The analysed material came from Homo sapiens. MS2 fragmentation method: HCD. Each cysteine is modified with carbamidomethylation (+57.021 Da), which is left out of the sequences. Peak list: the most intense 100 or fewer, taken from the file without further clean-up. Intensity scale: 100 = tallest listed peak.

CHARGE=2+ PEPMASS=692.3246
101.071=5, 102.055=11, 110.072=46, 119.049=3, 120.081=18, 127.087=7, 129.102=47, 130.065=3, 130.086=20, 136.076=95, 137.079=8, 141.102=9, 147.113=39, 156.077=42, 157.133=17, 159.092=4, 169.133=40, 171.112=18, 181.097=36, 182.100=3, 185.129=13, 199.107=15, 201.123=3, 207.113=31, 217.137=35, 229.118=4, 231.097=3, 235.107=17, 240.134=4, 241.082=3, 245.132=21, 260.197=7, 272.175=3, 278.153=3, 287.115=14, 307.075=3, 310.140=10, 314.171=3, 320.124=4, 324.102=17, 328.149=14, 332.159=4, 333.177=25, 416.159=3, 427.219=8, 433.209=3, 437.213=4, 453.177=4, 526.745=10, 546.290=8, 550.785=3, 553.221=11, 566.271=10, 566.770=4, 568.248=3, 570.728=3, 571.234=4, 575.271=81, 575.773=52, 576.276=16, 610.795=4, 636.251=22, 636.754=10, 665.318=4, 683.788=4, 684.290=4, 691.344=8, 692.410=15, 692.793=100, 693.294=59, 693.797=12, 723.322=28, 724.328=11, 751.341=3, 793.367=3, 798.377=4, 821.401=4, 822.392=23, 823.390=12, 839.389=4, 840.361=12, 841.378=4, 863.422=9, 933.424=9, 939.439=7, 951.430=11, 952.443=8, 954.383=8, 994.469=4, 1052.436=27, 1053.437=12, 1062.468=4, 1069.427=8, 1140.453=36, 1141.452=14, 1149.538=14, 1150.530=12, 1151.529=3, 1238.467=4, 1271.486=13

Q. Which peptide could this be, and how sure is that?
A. YAPTEVGLHEMH
Match probability: 99%

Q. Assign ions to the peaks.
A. imm(E) = 102.055 | imm(H) = 110.072 | imm(Y) = 136.076 | imm(Y) M+1 = 137.079 | y1 = 156.077 | a2 = 207.113 | b2 = 235.107 | y2 = 287.115 | int(PTE-18) = 310.140 | int(PTE) = 328.149 | b3 = 332.159 | y3 = 416.159 | int(PTEV) = 427.219 | b4 = 433.209 | int(GLHE) = 437.213 | y9(2+) = 526.745 | y4 = 553.221 | y10-18(2+) = 566.271 | y10-18(2+) M+1 = 566.770 | y10(2+) = 575.271 | y10(2+) M+1 = 575.773 | y10(2+) M+2 = 576.276 | y11(2+) = 610.795 | y6 = 723.322 | y6 M+1 = 724.328 | y7 = 822.392 | y7 M+1 = 823.390 | y8-18 = 933.424 | y8 = 951.430 | y10 = 1149.538

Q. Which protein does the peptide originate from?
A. Filamin-B (FLNB, O75369), residues 1788 to 1799.

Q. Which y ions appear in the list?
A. y1, y2, y3, y4, y6, y7, y8, y9, y10 and y11.

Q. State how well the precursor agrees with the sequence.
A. The calculated m/z is 692.3217, so the error is +4.2 ppm.